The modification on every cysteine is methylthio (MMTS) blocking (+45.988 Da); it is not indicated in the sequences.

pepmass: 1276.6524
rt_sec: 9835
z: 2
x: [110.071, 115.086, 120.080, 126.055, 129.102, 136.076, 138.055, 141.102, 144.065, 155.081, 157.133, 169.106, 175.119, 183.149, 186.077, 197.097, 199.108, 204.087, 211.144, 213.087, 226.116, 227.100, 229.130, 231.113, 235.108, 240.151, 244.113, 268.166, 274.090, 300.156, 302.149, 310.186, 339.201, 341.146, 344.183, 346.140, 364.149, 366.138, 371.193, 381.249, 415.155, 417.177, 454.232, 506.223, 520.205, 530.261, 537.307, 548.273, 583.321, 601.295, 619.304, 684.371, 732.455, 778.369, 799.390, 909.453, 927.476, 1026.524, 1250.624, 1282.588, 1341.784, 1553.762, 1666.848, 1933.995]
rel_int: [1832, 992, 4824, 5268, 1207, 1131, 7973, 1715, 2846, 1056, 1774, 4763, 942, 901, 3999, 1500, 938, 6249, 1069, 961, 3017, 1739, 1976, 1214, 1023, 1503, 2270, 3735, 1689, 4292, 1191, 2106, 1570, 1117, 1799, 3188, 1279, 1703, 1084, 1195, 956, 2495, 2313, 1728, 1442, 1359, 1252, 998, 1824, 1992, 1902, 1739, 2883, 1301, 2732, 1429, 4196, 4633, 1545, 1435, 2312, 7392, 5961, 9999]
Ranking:
1. ALDFTAPAVLGNNEIVQDFNLYK (prob. 90%)
PTMs: none; Molecular formula: C117H178N28O36; Share of listed intensity explained: 44%; Bonds covered: 9 of 22
Fragment assignments: {"y17": 1933.995, "y13": 1553.762, "y14": 1666.848, "imm. F": 120.080, "y8": 1026.524, "b3": 300.156, "internal-PAV": 268.166, "internal-DFT-18": 346.140, "y6": 799.390, "b6-18": 601.295, "b6": 619.304, "a2": 157.133, "y5": 684.371, "internal-APAV": 339.201, "y10-18": 1250.624, "y7-18": 909.453, "b5-18": 530.261, "internal-DFT": 364.149, "y4": 537.307, "y1-18": 129.102, "internal-PAVL": 381.249, "imm. Y": 136.076, "b5": 548.273, "internal-GNNE": 415.155}

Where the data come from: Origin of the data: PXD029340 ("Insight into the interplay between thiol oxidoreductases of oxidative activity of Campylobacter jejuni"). Derived from Campylobacter jejuni subsp. jejuni 81116. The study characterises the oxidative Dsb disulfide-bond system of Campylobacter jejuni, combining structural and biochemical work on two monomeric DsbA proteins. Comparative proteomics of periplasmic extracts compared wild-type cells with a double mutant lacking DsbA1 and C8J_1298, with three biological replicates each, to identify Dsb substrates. Periplasmic extracts (TSE osmotic shock), TCA precipitation, TCEP reduction, MMTS blocking, trypsin digestion, Oasis SPE; nanoAcquity UPLC BEH C18 (160 min ACN gradient) coupled to Q Exactive; pooled samples also measured in three m/z ranges. Conditions of this sample: strain: 81116; genome: CP000814; material: cells; extract: periplasmic proteins (osmotic shock, TCA precipitation); medium: BHI with 5% fetal bovine serum; time: 16-18 h; setting: microaerobic, 37 °C. Proteolytic enzyme: trypsin. MS/MS acquired on Q Exactive.